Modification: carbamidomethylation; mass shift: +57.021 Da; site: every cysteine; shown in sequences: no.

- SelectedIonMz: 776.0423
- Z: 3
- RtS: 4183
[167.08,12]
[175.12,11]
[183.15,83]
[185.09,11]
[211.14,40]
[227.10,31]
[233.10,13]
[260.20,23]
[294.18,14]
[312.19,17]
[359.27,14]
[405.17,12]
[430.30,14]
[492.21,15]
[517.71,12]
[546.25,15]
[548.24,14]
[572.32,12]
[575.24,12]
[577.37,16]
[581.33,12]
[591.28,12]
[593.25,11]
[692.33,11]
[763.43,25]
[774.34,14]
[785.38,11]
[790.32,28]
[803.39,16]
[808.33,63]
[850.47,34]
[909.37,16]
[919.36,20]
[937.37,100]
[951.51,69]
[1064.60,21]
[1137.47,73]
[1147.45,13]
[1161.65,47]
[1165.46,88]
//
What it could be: {"EMFREDEPMPLTSGEFAVLK": "99%"}
Mods: none
Molecular formula: C103H160N24O33S2
Monoisotopic mass: 2325.1021 Da
Mass error: +1.3 ppm
Bonds covered: 12 of 19
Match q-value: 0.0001
Taxon: Escherichia coli
Measured neutral mass: 2325.105 Da
Residues the ladder does not order: E1-D6, G14-E15, L19-K20
Annotation: 183.15 is internal PL-CO | 211.14 is internal PL | 227.10 is internal EP | 233.10 is a2 | 260.20 is y2 | 294.18 is internal PLT-H2O | 312.19 is internal PLT | 359.27 is y3 | 405.17 is internal GEFA | 430.30 is y4 | 517.71 is b8(2+) | 546.25 is b4-H2O | 548.24 is internal FRED | 572.32 is y11-H2O(2+) | 577.37 is y5 | 581.33 is y11(2+) | 763.43 is y7 | 790.32 is b6-H2O | 808.33 is b6 | 850.47 is y8 | 919.36 is b7-H2O | 937.37 is b7 | 951.51 is y9 | 1064.60 is y10 | 1137.47 is a9 | 1147.45 is b9-H2O | 1161.65 is y11 | 1165.46 is b9

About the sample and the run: The sample is from Escherichia coli. Proteolytic enzyme: trypsin. The instrument in this experiment was Q Exactive; ions were fragmented by HCD.